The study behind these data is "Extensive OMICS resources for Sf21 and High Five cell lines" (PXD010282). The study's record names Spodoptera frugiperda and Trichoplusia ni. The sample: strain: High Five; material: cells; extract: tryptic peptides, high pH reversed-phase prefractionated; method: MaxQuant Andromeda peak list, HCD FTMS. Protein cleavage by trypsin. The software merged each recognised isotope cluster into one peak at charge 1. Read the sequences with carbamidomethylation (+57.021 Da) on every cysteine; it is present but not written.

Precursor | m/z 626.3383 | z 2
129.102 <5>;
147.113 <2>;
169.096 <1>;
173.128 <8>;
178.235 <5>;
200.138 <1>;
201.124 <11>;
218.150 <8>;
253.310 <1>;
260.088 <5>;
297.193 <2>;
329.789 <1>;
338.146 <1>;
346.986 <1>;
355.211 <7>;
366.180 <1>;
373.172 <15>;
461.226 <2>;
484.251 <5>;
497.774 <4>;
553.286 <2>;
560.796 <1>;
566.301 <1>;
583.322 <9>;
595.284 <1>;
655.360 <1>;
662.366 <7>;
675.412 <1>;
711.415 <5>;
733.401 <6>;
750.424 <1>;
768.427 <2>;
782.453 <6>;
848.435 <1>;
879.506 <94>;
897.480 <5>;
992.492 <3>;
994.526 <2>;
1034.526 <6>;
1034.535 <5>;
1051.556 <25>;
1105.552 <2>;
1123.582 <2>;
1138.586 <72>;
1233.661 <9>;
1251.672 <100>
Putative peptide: ISGDPAKVEHAK
Estimated probability: 99%
Molecular formula: C54H90N16O18 | Monoisotopic mass: 1250.6619 Da | Intensity explained: 91% | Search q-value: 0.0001 | Observed mass: 1250.662 Da | Residues whose order the peaks leave open: none
Fragment ions:
mz,ion
147.113,y1
218.150,y2
355.211,y3
484.251,y4
583.322,y5
711.415,y6
782.453,y7
879.506,y8
994.526,y9
497.774,y9^2
1051.556,y10
1138.586,y11
201.124,b2
373.172,b4
768.427,b8
1034.526,b10
1105.552,b11
553.286,b11^2
129.102,y1-H2O
200.138,y2-H2O
566.301,y5-NH3
560.796,y11-H2O^2
750.424,b8-H2O
173.128,a2
1251.672,prec
169.096,int. PA
260.088,int. SGD
297.193,int. PAK
338.146,int. EHA
366.180,int. VEH
662.366,int. PAKVEH